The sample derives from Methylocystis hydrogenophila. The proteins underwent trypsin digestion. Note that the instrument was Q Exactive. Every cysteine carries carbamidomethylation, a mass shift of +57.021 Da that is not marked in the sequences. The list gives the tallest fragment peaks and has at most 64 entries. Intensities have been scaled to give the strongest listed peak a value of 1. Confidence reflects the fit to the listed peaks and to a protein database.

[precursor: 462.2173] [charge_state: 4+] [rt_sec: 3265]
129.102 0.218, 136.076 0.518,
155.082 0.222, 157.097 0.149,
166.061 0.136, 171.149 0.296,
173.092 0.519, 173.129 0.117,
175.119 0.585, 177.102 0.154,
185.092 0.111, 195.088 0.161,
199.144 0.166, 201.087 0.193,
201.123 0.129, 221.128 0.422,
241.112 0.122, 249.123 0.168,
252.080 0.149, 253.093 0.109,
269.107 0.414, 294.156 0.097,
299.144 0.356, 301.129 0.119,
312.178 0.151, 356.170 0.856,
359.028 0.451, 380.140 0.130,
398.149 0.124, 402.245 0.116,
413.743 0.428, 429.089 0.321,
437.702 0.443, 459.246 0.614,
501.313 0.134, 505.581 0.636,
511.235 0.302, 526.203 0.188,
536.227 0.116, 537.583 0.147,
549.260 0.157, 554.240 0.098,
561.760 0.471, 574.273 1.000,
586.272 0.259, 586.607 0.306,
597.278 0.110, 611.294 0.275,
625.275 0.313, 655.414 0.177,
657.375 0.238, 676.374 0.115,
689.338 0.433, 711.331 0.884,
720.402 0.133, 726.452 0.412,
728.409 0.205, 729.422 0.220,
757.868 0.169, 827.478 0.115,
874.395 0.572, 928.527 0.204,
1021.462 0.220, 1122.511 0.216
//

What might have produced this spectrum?
AEMHGVVTFYHDFHR
Confidence in the match: very strong
Close rivals: n/a

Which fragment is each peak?
| m/z | ion |
|---|---|
| 574.273 | y4 |
| 711.331 | y5 |
| 356.170 | y5(2+) |
| 505.581 | y12(3+) |
| 459.246 | y3 |
| 175.119 | y1 |
| 874.395 | y6 |
| 173.092 | a2 |
| 136.076 | imm(Y) |
| 561.760 | y8(2+) |
| 437.702 | y6(2+) |
| 689.338 | y11(2+) |
| 221.128 | internal-TF-CO |
| 269.107 | internal-MH |
| 625.275 | b6 |
| 511.235 | y7(2+) |
| 171.149 | internal-VV-CO |
| 611.294 | y9(2+) |
| 1021.462 | y7 |
| 129.102 | internal-GV-CO |
| 1122.511 | y8 |
| 201.087 | b2 |
| 526.203 | b5 |
| 757.868 | y12(2+) |
| 249.123 | internal-TF |
| 199.144 | internal-VV |
| 195.088 | internal-HG |
| 549.260 | y13(3+) |
| 312.178 | y2 |
| 157.097 | internal-GV |
| 380.140 | internal-EMH-H2O |
| 201.123 | internal-VT |
| 398.149 | internal-EMH |
| 241.112 | internal-MH-CO |
| 301.129 | internal-YH |
| 173.129 | internal-VT-CO |
| 597.278 | a6 |
| 253.093 | internal-HD |
| 294.156 | internal-HGV |